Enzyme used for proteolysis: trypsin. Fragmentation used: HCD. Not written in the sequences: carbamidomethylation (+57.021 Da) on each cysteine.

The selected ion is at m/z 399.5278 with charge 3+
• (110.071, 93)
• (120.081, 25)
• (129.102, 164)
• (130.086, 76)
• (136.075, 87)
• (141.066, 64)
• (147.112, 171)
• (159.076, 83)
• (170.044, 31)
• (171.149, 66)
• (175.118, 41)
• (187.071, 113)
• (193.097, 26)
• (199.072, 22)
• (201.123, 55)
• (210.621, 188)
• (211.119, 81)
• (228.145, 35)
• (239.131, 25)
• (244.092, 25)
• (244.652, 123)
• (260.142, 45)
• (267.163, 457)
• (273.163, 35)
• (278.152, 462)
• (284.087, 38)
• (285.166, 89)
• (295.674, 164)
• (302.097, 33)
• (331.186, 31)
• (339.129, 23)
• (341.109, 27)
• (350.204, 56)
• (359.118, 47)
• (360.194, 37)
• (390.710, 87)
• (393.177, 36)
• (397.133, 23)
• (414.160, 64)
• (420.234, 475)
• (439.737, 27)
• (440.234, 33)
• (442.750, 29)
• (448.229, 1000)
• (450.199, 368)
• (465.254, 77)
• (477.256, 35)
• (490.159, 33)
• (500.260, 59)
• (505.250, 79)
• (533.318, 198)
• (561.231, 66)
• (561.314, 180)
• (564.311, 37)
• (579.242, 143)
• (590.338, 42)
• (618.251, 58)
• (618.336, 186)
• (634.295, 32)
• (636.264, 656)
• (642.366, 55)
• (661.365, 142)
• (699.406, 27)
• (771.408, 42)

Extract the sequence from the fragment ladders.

At charge 3+, a precursor m/z of 399.5278 gives a neutral mass of 1195.562 Da.

From the C-terminus, the y series, with water plus one proton (19.018) as its origin:
y1 147.112: +128.094 = K
y2 278.152: +131.040 = M
y3 393.177: +115.025 = D
y4 450.199: +57.022 = G
y5 579.242: +129.043 = E
y6 636.264: +57.022 = G
Intact peptide (MH+) less the final y ion: 560.30 = residues left unassigned

With a proton (1.007) as the starting point, the b ladder from the N-terminus reads:
b2 228.145: +227.138 = possibly A + R, or L/I + N, or Q + V
b3 285.166: +57.021 = G
b4 448.229: +163.063 = Y
b5 561.314: +113.085 = L/I
b6 618.336: +57.022 = G

Partial sequence: [gap 227.138]GYLGEGDMK. Leu and Ile weigh the same, so both are written L.

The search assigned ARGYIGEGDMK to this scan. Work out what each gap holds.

227.138: AR, 227.138 by calculation
The whole peptide comes to 1195.566 Da, against 1195.562 measured.

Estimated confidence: 99%
Assignments: 147.11 is y1, 278.15 is y2, 393.18 is y3, 450.20 is y4, 579.24 is y5, 636.26 is y6, 228.15 is b2, 285.17 is b3, 448.23 is b4, 561.31 is b5, 618.34 is b6, 129.10 is y1-18, 130.09 is y1-17, 260.14 is y2-18, 561.23 is y5-18, 618.25 is y6-18, 211.12 is b2-17, 420.23 is a4, 533.32 is a5, 590.34 is a6, 159.08 is internal GE-28, 187.07 is internal GE, 244.09 is internal GEG, 284.09 is internal EGD-18, 302.10 is internal EGD, 359.12 is internal GEGD, 136.08 is imm. Y